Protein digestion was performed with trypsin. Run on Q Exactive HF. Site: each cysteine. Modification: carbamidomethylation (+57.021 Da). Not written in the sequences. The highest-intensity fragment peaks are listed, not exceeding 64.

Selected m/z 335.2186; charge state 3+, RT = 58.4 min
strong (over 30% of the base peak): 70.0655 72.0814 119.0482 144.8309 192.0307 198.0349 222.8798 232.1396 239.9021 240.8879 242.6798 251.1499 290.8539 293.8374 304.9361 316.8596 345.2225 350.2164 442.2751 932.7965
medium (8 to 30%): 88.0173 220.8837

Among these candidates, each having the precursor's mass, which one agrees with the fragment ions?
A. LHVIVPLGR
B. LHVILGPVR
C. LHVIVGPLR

A = LHVIVPLGR.

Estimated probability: 0.99
Annotation: imm. P (70.07); imm. V (72.08); y2 (232.14); b2 (251.15); y3 (345.22); b3 (350.22); y4 (442.28)